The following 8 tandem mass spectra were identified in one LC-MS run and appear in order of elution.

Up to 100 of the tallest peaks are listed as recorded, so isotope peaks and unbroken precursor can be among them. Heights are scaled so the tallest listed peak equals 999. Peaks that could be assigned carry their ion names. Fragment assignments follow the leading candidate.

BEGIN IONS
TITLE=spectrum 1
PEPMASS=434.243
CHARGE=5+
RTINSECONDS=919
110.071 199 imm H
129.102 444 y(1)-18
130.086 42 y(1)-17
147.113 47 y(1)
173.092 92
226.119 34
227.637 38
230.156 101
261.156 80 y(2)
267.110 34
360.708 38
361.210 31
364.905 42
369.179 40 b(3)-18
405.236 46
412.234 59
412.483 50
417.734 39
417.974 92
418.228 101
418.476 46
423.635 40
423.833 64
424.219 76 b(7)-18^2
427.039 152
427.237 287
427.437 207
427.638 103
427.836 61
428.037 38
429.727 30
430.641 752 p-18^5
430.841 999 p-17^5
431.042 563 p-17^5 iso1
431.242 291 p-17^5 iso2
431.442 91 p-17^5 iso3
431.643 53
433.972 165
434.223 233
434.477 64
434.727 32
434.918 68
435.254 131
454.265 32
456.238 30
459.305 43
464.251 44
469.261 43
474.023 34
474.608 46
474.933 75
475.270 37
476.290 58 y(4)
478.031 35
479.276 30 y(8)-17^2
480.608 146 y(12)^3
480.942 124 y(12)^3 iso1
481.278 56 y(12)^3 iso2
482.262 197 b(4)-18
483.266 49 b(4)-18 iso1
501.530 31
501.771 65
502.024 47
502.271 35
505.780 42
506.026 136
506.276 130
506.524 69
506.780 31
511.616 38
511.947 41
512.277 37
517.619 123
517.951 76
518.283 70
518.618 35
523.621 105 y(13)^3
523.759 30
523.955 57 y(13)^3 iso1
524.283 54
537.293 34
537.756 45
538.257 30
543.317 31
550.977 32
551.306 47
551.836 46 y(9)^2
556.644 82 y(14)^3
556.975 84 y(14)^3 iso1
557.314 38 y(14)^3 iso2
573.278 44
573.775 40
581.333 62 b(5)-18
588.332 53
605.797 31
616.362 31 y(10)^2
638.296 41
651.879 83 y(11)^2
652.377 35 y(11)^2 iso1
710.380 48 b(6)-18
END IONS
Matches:
1. EEKIVEHAEKQRTLSKNK (confidence 99%)
Modifications: none
Calculated monoisotopic mass: 2166.1757 Da
Matched intensity: 52%
Protein: Elongation factor-like GTPase 1 (EFL1, Q7Z2Z2)
Residues: 1103-1120
Organism: Homo sapiens
Observed mass: 2166.179 Da
Order taken from the database: E1-I4, K10-L14, S15-K16

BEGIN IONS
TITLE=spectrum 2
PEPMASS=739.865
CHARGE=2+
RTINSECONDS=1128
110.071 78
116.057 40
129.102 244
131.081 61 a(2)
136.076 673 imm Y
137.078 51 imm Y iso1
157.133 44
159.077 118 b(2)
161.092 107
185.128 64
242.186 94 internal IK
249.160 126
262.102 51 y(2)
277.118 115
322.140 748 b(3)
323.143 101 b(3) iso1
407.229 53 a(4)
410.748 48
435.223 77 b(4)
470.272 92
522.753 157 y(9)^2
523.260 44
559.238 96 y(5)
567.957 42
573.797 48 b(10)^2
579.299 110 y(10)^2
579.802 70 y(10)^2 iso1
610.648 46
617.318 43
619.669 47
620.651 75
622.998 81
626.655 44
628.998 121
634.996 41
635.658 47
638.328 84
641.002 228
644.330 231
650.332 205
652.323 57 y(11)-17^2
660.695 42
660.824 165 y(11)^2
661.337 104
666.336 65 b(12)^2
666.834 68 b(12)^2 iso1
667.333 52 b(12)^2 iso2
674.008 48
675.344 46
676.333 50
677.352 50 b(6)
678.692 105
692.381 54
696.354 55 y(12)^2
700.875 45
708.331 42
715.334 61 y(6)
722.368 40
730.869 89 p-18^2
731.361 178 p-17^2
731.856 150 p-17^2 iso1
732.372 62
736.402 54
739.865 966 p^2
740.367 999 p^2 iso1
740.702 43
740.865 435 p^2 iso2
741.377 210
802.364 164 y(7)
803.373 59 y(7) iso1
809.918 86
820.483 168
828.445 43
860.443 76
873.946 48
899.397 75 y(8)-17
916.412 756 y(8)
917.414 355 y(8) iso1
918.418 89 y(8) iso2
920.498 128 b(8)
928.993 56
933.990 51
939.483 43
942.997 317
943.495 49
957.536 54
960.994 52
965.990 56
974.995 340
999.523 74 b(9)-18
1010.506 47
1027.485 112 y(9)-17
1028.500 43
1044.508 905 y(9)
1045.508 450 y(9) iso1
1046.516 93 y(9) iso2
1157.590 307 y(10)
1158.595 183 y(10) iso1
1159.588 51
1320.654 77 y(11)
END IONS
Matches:
1. SAYIKNSRPEANE (confidence 99%)
Modifications: none
Calculated monoisotopic mass: 1477.7161 Da
Matched intensity: 67%
Protein: Chloride intracellular channel protein 4 (CLIC4, Q9Y696)
Residues: 126-138
Organism: Homo sapiens
Observed mass: 1477.715 Da
Order taken from the database: P9-E10

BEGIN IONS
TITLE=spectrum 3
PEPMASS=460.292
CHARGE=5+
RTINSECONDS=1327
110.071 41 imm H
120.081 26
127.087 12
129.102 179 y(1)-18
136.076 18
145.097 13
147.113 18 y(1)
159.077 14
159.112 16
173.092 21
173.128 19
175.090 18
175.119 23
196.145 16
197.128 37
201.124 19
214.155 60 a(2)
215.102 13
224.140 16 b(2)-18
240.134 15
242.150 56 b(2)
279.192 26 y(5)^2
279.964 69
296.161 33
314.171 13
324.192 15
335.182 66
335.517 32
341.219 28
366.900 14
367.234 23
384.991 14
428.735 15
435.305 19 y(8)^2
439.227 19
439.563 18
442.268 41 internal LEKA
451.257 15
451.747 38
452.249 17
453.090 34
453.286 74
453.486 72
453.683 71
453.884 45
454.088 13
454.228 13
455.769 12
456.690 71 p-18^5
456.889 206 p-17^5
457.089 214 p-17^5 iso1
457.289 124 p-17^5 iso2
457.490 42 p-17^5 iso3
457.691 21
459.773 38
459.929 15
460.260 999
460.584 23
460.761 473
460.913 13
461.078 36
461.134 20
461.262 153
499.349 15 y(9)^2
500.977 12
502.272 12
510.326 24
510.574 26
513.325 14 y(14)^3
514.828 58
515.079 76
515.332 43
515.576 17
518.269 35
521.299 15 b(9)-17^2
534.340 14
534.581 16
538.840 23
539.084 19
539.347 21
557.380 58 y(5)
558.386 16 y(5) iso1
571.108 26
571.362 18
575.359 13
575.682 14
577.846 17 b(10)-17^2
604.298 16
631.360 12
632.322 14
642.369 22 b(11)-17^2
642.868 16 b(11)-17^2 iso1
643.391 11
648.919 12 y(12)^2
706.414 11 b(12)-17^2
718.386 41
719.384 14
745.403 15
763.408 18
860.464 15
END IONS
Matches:
1. QLPRKHIQGLEKALKPGKKK (confidence 90%)
Modifications: none
Calculated monoisotopic mass: 2296.4219 Da
Matched intensity: 27%
Protein: Eukaryotic translation initiation factor 2D (EIF2D, P41214)
Residues: 565-584
Organism: Homo sapiens
Observed mass: 2296.424 Da
Order taken from the database: Q1-L2, P3-H6, I7-Q8, G9-E11, A13-K15, P16-K19

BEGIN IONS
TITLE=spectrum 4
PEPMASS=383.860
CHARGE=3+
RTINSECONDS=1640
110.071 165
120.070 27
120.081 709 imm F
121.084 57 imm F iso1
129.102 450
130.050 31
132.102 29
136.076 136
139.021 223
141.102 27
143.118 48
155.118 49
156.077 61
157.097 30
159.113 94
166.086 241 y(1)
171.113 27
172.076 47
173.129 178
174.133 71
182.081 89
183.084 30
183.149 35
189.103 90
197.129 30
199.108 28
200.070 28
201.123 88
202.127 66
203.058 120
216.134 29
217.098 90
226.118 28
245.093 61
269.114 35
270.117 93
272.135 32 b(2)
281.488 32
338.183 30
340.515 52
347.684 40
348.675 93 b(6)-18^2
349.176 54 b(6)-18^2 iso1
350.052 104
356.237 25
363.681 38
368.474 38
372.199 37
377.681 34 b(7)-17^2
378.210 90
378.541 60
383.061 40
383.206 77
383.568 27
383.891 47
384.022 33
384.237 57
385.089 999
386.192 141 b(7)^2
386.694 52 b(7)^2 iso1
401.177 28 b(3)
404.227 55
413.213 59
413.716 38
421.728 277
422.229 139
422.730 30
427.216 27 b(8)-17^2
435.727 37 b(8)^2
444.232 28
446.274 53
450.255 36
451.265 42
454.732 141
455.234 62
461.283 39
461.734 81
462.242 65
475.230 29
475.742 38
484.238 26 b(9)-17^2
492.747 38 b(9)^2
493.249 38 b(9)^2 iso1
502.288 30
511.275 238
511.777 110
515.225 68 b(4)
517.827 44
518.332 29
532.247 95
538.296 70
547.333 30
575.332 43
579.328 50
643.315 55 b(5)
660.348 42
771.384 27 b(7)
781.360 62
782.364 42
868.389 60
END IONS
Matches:
1. DRENKAGVNF (confidence 99%)
Modifications: none
Calculated monoisotopic mass: 1148.5574 Da
Matched intensity: 21%
Protein: Programmed cell death protein 6 (PDCD6, O75340)
Residues: 73-82
Organism: Homo sapiens
Observed mass: 1148.558 Da
Order taken from the database: D1-R2, A6-G7

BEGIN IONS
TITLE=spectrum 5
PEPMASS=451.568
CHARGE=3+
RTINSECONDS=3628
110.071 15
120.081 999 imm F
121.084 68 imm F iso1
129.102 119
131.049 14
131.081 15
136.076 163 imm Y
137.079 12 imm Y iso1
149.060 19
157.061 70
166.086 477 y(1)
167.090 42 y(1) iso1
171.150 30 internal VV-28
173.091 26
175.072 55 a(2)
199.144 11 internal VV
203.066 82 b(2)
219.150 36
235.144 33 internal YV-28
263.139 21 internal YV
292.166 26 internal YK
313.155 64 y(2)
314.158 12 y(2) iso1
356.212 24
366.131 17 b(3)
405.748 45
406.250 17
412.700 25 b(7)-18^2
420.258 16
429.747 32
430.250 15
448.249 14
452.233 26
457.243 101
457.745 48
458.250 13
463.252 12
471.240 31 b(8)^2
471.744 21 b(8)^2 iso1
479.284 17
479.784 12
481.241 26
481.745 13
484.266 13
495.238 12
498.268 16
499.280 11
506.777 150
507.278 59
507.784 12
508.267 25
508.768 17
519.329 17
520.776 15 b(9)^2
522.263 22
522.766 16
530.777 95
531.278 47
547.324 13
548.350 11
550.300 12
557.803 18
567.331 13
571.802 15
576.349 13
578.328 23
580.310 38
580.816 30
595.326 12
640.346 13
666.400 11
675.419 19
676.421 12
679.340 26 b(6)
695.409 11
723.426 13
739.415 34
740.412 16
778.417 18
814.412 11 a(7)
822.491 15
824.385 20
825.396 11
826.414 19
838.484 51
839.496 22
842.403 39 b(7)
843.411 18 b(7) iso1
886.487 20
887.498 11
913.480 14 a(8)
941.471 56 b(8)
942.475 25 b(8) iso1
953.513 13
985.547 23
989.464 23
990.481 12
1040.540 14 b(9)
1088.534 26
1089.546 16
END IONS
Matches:
1. SDYKGKYVVFF (confidence 99%)
Modifications: none
Calculated monoisotopic mass: 1351.6812 Da
Matched intensity: 56%
Protein: Peroxiredoxin-1 (PRDX1, Q06830)
Residues: 32-42
Organism: Homo sapiens
Observed mass: 1351.682 Da
Order taken from the database: S1-D2, K4-K6

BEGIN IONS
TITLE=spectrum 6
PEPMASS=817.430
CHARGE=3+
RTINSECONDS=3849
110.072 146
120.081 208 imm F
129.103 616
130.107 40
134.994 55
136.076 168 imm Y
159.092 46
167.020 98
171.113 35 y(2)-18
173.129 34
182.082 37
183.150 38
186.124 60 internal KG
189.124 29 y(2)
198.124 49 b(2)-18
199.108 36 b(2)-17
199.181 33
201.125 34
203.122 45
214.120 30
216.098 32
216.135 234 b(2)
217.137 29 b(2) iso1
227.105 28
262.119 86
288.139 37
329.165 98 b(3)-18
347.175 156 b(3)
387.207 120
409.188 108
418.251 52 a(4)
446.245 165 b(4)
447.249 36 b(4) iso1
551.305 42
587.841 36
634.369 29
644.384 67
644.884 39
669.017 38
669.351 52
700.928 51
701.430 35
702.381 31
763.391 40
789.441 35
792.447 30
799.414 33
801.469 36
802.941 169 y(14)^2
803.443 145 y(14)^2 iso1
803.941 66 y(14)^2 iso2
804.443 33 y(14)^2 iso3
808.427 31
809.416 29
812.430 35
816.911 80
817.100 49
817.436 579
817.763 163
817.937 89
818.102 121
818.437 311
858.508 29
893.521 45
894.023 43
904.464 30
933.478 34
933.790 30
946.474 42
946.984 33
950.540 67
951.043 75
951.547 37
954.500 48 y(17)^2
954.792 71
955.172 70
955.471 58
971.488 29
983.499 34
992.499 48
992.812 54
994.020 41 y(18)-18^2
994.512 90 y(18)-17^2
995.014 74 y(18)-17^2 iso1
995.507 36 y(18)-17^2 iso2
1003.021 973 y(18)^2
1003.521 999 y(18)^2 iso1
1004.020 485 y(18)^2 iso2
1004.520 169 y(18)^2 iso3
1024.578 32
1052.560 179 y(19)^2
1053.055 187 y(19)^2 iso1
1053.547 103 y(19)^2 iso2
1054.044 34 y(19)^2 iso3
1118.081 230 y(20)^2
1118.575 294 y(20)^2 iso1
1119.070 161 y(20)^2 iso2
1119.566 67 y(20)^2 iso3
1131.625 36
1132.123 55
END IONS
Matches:
1. SKMVPTSDKGRFYAFGRVFSGL (confidence 90%)
Modifications: none
Calculated monoisotopic mass: 2449.2576 Da
Matched intensity: 56%
Protein: Elongation factor 2 (EEF2, P13639)
Residues: 399-420
Organism: Homo sapiens
Observed mass: 2449.268 Da
Order taken from the database: S1-K2, T6-D8, K9-S20, G21-L22

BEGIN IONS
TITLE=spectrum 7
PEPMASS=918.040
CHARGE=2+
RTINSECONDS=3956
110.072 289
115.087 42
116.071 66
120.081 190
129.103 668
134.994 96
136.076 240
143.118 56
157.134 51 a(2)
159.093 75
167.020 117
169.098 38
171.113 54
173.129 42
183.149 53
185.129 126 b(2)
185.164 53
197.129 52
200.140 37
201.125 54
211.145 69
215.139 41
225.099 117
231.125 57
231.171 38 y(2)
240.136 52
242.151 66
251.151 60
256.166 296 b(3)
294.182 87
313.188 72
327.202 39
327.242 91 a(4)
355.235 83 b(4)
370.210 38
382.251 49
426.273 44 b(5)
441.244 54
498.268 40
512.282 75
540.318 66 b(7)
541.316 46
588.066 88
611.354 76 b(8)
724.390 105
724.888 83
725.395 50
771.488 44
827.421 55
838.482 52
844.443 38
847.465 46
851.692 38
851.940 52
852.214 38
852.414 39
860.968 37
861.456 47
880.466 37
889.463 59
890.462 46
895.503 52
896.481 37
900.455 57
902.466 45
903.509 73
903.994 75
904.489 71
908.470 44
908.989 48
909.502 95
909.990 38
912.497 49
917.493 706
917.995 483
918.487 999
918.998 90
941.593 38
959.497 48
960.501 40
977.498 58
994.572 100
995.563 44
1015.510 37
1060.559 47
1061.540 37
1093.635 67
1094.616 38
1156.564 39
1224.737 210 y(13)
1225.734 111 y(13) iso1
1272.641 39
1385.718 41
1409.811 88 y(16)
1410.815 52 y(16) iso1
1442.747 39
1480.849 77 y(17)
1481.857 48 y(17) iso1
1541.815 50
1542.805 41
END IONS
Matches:
1. LAAVAGGAPSVGIKAANGVVL (confidence 99%)
Modifications: none
Calculated monoisotopic mass: 1834.0676 Da
Matched intensity: 16%
Protein: Proteasome subunit alpha type-2 (PSMA2, P25787)
Residues: 26-46
Organism: Homo sapiens
Observed mass: 1834.065 Da
Order taken from the database: L1-A2, P9-V19, V20-L21

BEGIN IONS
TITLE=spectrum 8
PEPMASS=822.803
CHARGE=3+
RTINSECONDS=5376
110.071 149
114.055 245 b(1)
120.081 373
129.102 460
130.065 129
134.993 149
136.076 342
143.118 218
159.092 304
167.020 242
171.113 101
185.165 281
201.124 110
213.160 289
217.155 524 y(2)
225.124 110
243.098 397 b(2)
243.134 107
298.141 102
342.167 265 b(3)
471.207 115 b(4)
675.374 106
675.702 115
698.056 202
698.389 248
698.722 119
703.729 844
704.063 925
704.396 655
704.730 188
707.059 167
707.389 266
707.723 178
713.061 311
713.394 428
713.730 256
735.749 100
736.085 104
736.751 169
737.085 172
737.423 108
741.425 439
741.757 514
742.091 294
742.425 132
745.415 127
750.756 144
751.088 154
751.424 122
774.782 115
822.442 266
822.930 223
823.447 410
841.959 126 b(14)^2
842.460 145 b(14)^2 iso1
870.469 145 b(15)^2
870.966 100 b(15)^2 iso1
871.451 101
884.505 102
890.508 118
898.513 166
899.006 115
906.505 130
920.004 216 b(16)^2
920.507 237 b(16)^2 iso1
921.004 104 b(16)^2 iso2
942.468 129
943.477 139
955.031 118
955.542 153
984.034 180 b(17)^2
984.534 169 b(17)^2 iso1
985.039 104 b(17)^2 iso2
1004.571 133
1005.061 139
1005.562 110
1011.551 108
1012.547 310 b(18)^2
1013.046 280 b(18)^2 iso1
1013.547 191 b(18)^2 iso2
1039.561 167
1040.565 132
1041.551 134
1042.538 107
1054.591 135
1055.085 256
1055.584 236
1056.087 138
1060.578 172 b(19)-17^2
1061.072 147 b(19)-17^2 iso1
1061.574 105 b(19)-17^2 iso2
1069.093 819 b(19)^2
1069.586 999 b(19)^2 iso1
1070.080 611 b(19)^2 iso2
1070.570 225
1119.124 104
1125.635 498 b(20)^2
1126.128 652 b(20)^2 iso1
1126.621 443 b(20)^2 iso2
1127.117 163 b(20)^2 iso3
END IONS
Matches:
1. [Acetyl]-AEVEETLKRLQSQKGVQGIIVV (confidence 99%)
Modifications: acetylation on the N-terminus
Calculated monoisotopic mass: 2465.3853 Da
Matched intensity: 35%
Protein: Dynein light chain roadblock-type 1 (DYNLRB1, Q9NP97)
Residues: 2-23
Organism: Homo sapiens
Observed mass: 2465.387 Da
Order taken from the database: E5-K14

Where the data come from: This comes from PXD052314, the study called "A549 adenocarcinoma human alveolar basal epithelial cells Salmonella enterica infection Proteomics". Organisms in this study: Escherichia coli and Homo sapiens. The sample: strain: A549; material: cells. The peptides under study were measured in the absence of a protease digestion step. Run on Orbitrap Exploris 480, fragmented with HCD.